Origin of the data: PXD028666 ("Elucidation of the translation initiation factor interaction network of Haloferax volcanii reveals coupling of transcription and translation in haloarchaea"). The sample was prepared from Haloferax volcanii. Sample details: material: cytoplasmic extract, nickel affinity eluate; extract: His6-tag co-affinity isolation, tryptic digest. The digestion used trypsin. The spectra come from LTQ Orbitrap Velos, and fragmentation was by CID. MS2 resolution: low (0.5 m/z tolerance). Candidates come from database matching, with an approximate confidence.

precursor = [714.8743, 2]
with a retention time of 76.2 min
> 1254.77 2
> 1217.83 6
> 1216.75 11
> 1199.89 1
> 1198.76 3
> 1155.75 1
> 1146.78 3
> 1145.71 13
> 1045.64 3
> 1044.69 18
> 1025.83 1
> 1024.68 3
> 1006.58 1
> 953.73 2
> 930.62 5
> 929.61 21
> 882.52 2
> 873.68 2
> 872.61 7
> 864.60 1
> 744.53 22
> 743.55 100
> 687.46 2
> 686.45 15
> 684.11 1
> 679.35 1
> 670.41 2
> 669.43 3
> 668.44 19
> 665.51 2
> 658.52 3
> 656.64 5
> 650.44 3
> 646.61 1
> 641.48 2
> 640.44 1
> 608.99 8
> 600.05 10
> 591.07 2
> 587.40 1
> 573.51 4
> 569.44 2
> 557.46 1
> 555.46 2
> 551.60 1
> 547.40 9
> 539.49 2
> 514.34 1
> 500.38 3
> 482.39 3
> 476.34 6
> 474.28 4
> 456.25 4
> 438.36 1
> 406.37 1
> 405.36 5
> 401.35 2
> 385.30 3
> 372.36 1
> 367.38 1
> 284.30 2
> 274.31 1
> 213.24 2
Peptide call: VLATDGEPVAAMVR
Estimated confidence: 90%
Precursor mass error: -7.1 ppm
Share of listed intensity explained: 87%
Cleavages seen: 11 of 13
Protein: Lysine biosynthesis protein LysX (lysX, A0A558G954)
Residues: 182-195
Taxon: Haloferax volcanii
Peaks accounted for:
274.31 → y2
284.30 → b3
385.30 → b4
405.36 → y3
406.37 → y3 iso1
476.34 → y4
482.39 → b5-18
500.38 → b5
547.40 → y5
573.51 → y11(2+)
600.05 → y12-18(2+)
608.99 → y12(2+)
656.64 → y13-18(2+)
658.52 → a7
668.44 → b7-18
686.45 → b7
687.46 → b7 iso1
743.55 → y7
744.53 → y7 iso1
872.61 → y8
873.68 → y8 iso1
929.61 → y9
930.62 → y9 iso1
953.73 → b10
1024.68 → b11
1025.83 → b11 iso1
1044.69 → y10
1045.64 → y10 iso1
1145.71 → y11
1146.78 → y11 iso1
1198.76 → y12-18
1199.89 → y12-18 iso1
1216.75 → y12
1217.83 → y12 iso1
1254.77 → b13